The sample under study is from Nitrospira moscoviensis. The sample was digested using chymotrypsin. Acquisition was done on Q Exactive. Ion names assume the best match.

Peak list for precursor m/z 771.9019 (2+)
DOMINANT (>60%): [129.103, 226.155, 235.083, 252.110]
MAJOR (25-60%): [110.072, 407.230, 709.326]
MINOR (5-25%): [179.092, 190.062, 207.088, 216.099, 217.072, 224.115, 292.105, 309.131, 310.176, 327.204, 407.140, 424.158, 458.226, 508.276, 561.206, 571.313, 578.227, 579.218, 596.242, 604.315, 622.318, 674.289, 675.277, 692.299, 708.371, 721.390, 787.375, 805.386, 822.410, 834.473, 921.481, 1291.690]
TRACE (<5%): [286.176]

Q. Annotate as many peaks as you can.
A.
310.176 → y2
407.230 → y3
508.276 → y4
622.318 → y5
721.390 → y6
834.473 → y7
1291.690 → y12
252.110 → b2
309.131 → b3
424.158 → b4
596.242 → b6
709.326 → b7
822.410 → b8
921.481 → b9
604.315 → y5-H2O
235.083 → b2-NH3
292.105 → b3-NH3
578.227 → b6-H2O
579.218 → b6-NH3
692.299 → b7-NH3
805.386 → b8-NH3
224.115 → a2
216.099 → int NT
226.155 → int PK
286.176 → int TAL
327.204 → int IVN
110.072 → imm(H)

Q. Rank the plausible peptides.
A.
1. NHGDTALIVNTPKY, 0.99

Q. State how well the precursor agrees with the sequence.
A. Theory gives m/z 771.8992; the error is then +3.5 ppm.

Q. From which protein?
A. Putative Nitrite oxidoreductase, alpha subunit (NITMOv2_4033, A0A0K2GIJ5), residues 619 to 632 (not unique: other genes encoding it, 4).

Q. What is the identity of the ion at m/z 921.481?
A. m/z 921.481 is identified as b9, representing the first 9 residues (NHGDTALIV), charge 1+.